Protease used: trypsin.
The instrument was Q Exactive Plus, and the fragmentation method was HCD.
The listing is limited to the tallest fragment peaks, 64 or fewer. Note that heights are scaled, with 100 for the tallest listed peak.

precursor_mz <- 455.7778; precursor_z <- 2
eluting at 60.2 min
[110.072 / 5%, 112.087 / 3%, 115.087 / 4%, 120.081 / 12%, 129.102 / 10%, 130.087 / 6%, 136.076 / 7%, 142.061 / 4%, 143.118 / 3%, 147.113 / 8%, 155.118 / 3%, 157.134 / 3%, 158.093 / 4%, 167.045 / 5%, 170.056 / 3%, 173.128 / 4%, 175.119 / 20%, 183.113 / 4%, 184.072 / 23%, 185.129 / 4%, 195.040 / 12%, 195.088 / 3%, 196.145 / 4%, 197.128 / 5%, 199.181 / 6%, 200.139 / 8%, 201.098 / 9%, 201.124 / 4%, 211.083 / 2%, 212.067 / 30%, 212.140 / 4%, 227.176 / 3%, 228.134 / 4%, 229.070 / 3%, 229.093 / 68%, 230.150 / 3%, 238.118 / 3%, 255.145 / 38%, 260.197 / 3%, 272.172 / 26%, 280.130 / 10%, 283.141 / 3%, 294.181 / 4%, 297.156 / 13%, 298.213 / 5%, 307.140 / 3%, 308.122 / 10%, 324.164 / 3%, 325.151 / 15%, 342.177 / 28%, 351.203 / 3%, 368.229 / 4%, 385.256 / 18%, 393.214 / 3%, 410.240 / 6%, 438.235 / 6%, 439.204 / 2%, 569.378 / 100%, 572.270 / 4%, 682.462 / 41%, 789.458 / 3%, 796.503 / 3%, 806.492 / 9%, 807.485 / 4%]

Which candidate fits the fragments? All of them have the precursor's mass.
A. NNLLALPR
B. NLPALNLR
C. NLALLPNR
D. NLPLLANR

A, NNLLALPR. The matched b and y ions number 8 for A, 3 for B, 3 for C and 3 for D.

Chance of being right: 99%
Peak labels: 112.087 [immonium R-NH3], 157.134 [int LA-CO], 158.093 [y1-NH3], 175.119 [y1], 185.129 [int LA], 199.181 [int LL-CO], 200.139 [int NL-CO], 201.098 [a2], 211.083 [b2-H2O], 212.067 [b2-NH3], 227.176 [int LL], 228.134 [int NL], 229.093 [b2], 255.145 [y2-NH3], 272.172 [y2], 298.213 [int LLA], 324.164 [b3-H2O], 325.151 [b3-NH3], 342.177 [b3], 368.229 [y3-NH3], 385.256 [y3], 438.235 [b4-NH3], 569.378 [y5], 682.462 [y6], 796.503 [y7]